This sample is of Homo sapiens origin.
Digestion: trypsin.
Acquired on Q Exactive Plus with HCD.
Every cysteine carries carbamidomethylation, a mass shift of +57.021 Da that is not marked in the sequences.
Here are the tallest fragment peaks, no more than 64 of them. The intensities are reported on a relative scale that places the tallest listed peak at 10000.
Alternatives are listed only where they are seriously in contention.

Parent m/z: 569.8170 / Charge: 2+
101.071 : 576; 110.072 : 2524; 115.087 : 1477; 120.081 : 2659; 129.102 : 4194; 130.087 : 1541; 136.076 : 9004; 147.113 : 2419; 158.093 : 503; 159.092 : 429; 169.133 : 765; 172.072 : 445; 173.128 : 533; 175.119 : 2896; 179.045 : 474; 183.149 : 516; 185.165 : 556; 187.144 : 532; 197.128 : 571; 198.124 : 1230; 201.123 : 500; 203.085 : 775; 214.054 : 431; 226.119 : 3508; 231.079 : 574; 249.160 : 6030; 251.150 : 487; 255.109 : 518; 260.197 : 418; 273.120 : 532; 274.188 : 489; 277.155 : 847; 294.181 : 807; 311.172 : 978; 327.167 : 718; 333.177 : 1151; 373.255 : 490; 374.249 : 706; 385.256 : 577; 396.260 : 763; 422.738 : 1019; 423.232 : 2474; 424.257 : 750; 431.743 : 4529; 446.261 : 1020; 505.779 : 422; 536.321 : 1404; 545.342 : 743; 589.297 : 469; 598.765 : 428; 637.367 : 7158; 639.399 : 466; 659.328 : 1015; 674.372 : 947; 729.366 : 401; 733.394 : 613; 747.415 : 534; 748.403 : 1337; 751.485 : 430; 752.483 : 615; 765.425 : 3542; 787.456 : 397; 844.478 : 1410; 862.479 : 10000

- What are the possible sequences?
  1) YLPQTYVVR (confidence 99%)

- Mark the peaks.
  101.071 imm(Q)
136.076 imm(Y)
158.093 y1-NH3
175.119 y1
198.124 PQ-CO internal
226.119 PQ internal
249.160 a2
274.188 y2
277.155 b2
327.167 PQT internal
373.255 y3
422.738 y7-H2O++
423.232 y7-NH3++
431.743 y7++
536.321 y4
589.297 PQTYV internal
637.367 y5
747.415 y6-H2O
748.403 y6-NH3
765.425 y6
862.479 y7
Another precursor seems to contribute: M[Oxidation]M[Oxidation]GLEVLGEK/2 at m/z 569.78, with y1 147.113, y3 333.177, y4 446.261, y6 674.372, y7 787.456, y8 844.478